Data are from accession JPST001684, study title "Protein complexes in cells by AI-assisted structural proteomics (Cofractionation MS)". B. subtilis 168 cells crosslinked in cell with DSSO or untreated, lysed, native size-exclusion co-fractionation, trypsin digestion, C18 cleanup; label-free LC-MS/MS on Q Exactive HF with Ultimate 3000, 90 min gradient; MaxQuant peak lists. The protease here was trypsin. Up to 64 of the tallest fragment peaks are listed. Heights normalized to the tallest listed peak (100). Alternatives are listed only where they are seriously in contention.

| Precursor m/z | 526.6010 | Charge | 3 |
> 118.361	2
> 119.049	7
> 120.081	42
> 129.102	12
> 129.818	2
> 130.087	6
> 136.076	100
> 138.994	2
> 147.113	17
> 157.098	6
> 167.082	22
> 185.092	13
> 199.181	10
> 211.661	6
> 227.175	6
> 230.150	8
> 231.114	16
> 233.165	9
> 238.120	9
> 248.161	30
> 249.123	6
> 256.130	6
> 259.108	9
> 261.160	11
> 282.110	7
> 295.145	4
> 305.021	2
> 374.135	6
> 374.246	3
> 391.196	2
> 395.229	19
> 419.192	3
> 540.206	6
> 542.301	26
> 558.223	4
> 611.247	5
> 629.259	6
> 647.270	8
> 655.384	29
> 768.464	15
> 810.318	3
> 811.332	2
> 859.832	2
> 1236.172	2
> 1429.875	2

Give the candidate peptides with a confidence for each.
EFDPSAYLLFFTK (99%)

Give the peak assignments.
136.076: imm. Y, 120.081: imm. F, 248.161: y2, 655.384: y5, 542.301: y4, 167.082: internal-PS-H2O, 395.229: y3, 147.113: y1, 768.464: y6, 185.092: internal-PS, 129.102: y1-H2O, 261.160: internal-LF, 199.181: internal-LL-CO, 233.165: internal-LF-CO, 238.120: internal-PSA-H2O, 259.108: b2-H2O, 647.270: b6, 230.150: y2-H2O, 374.135: b3-H2O, 157.098: internal-PS-CO, 256.130: internal-PSA, 629.259: b6-H2O, 249.123: a2, 227.175: internal-LL, 130.087: y1-NH3, 295.145: internal-FF, 558.223: b5-H2O, 374.246: internal-LLF, 810.318: b7, 419.192: internal-PSAY

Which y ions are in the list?
y1, y2, y3, y4, y5 and y6.

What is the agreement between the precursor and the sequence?
Calculated m/z: 526.6011; error: -0.1 ppm.